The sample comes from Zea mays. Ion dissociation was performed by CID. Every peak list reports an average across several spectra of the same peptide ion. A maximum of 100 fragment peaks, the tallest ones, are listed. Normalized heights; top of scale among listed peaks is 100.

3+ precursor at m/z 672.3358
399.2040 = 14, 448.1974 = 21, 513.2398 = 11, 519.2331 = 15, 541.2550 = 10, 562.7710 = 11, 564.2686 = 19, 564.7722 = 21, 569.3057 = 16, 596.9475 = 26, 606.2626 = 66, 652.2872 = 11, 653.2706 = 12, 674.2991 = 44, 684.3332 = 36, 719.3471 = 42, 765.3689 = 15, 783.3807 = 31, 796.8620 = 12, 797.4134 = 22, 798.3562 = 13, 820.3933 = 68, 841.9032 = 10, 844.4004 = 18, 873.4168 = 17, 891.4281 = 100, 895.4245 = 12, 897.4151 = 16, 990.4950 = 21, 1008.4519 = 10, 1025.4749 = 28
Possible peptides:
#1 INSPEEINQVATISAN(deam)GEK (99%)
PTMs: deamidation on N16
Calculated monoisotopic mass: 2013.9855 Da
Assigned peaks:
m/z 448.1974: y4+
m/z 519.2331: y5+
m/z 541.2550: b5+
m/z 606.2626: y6+
m/z 652.2872: b6-H2O+
m/z 653.2706: b6-NH3+
m/z 719.3471: y7+
m/z 765.3689: b7-H2O+
m/z 783.3807: b7+
m/z 820.3933: y8+
m/z 841.9032: y16-H2O++
m/z 873.4168: y9-H2O+
m/z 891.4281: y9+
m/z 897.4151: b8+
m/z 990.4950: y10+
m/z 1008.4519: b9-NH3+
m/z 1025.4749: b9+